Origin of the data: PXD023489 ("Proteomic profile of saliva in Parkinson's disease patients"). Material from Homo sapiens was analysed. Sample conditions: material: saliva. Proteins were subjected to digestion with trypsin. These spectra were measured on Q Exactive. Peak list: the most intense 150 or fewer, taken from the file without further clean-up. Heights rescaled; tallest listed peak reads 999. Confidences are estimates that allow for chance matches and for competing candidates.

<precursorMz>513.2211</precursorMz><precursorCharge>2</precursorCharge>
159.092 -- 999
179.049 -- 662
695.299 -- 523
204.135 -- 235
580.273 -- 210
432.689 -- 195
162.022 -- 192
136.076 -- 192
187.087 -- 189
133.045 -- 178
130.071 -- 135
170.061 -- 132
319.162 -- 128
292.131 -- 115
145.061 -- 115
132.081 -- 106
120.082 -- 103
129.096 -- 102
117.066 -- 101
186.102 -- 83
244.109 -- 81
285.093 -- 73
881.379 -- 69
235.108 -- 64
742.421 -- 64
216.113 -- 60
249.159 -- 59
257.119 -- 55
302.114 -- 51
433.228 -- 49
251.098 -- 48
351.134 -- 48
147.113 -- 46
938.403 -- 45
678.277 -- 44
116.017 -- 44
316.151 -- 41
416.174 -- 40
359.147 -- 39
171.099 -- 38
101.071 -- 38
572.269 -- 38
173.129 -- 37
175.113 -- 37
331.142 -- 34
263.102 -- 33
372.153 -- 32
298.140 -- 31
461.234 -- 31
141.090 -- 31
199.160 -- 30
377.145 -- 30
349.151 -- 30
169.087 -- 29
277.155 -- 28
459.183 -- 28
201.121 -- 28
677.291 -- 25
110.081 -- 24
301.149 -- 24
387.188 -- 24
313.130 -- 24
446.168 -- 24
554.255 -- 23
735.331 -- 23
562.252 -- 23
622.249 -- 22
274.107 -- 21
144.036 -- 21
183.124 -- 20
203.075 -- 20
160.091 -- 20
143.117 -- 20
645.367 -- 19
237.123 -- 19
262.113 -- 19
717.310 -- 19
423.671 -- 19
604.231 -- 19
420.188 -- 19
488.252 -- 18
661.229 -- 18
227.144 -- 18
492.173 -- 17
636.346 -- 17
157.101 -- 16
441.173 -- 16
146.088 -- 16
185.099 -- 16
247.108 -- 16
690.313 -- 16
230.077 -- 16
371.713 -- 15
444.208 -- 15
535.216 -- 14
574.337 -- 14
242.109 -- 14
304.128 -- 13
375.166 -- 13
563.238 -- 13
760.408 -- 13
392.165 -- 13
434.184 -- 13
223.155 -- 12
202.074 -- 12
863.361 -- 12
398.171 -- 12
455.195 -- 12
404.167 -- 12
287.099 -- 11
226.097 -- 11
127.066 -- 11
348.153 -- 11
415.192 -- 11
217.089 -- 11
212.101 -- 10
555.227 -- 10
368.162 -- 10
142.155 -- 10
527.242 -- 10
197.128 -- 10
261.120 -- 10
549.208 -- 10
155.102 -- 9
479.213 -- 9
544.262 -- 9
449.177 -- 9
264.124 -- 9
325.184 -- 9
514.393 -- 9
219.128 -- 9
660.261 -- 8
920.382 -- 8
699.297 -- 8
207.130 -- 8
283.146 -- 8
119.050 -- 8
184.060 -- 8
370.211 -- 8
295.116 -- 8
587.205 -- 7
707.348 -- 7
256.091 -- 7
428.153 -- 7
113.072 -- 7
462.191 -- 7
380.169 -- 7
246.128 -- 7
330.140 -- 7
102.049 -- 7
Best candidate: SGWDFNDGK, 99%
PTMs: none
Elemental formula: C45H60N12O16
Monoisotopic mass: 1024.4250 Da
Precursor mass error: +2.6 ppm
Cleavages seen: 7 of 8
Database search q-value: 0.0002
Residues the ladder does not order: F5-N6
Annotation: a2 at 117.07 | imm(F) at 120.08 | b2 at 145.06 | y1 at 147.11 | imm(W) at 159.09 | y2 at 204.14 | int(NDG) at 287.10 | y3-H2O at 301.15 | b3-H2O at 313.13 | y3 at 319.16 | b3 at 331.14 | y6^2+ at 348.15 | int(DFN) at 377.15 | y4-H2O at 415.19 | y4-NH3 at 416.17 | b4-H2O at 428.15 | b4 at 446.17 | int(DFND) at 492.17 | y5 at 580.27 | y6-H2O at 677.29 | y6-NH3 at 678.28 | y6 at 695.30 | y7-H2O at 863.36 | y7 at 881.38 | y8 at 938.40